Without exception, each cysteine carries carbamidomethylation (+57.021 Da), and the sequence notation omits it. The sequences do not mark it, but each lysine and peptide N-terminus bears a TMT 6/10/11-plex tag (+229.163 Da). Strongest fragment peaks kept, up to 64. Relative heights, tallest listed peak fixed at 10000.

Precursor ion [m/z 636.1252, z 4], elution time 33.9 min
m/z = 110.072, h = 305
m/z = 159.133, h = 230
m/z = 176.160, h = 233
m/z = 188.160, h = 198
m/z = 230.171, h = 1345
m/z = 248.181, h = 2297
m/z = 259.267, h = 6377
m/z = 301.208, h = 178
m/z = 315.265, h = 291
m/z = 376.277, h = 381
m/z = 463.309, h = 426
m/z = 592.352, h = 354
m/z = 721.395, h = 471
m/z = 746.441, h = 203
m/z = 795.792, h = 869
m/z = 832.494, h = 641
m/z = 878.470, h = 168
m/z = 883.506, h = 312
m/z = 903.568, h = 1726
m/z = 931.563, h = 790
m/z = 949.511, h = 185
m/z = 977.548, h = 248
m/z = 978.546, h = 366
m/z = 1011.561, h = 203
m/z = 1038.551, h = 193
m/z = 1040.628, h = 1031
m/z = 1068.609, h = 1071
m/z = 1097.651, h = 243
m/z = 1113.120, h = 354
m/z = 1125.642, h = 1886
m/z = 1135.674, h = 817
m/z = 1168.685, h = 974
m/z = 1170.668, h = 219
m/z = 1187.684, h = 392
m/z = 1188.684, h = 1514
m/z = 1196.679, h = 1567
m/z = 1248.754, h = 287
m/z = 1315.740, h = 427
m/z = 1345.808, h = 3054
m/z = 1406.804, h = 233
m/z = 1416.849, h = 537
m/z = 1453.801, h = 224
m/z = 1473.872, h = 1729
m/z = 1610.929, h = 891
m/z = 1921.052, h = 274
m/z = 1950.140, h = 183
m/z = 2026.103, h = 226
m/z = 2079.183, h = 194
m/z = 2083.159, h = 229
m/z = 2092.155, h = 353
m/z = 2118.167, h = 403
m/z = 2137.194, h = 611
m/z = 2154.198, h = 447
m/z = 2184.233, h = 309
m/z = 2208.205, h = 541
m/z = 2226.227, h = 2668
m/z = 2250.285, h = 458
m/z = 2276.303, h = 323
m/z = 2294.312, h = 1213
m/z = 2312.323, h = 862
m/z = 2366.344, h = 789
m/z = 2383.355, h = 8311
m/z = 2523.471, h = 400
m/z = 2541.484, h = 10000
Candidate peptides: unassigned
Observed mass: 2540.472 Da

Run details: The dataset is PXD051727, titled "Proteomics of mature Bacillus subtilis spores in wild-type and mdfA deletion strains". Species: Bacillus subtilis PY79. Experimental condition: strain: PY79; material: mature spores; extract: high pH reversed-phase peptide fraction; fraction: 6. The protein sample was treated with trypsin for digestion. Note that the instrument was Orbitrap Fusion.